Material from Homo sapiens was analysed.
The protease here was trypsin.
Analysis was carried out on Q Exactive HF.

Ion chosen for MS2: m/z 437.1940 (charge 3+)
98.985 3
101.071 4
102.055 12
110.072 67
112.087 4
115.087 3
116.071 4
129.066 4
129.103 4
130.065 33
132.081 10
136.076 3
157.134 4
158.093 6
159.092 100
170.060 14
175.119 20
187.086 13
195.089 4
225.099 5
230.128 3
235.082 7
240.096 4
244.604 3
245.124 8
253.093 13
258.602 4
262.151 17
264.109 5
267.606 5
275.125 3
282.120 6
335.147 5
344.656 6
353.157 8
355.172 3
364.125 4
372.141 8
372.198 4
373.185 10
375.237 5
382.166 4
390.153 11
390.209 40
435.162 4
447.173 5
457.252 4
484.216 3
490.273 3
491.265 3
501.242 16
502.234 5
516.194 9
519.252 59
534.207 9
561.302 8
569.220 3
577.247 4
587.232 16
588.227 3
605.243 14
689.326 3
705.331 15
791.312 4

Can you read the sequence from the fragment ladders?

Neutral mass 1308.560 Da (precursor m/z 437.1940, 3+).

y ions in order from the C-terminus, measured from water plus a proton (19.018):
y1 175.119: +156.101 = R
y2 262.151: +87.032 = S
y3 390.209: +128.058 = Q
y4 519.252: +129.043 = E
y5 705.331: +186.079 = W
Intact peptide (MH+) less the final y ion: 604.24 = a stretch of undetermined residues

b series, read from the N-terminus, beginning at a proton (1.007):
b2 253.093: +252.086 = perhaps D + H (order unknown)
b3 390.153: +137.060 = H
b4 447.173: +57.020 = G
b5 534.207: +87.034 = S
b6 605.243: +71.036 = A

That gives [252.086]HGSAWEQSR; these steps do not settle the rest.

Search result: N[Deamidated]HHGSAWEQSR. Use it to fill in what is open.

N[Deamidated]H accounts for the 252.086 gap (calc. 252.086).
Whole peptide: calculated 1308.560 Da, measured 1308.560.

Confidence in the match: 99%
Ions assigned: immonium W = 159.092, immonium H = 110.072, y4 = 519.252, y3 = 390.209, y1 = 175.119, y2 = 262.151, b6-H2O = 587.232, y4-H2O = 501.242, y5 = 705.331, b6 = 605.243, b2 = 253.093, immonium E = 102.055, b3 = 390.153, y3-NH3 = 373.185, b5-H2O = 516.194, b5 = 534.207, y2-NH3 = 245.124, b3-H2O = 372.141, internal-HGSA = 353.157, b2-H2O = 235.082, y1-NH3 = 158.093, y5-NH3++ = 344.656, internal-HGS = 282.120, b4 = 447.173, b5++ = 267.606, a2 = 225.099, internal-HGS-H2O = 264.109, b5-H2O++ = 258.602, internal-HG = 195.089, immonium Q = 101.071, a6 = 577.247, immonium R-NH3 = 112.087, y3-H2O = 372.198, internal-HH = 275.125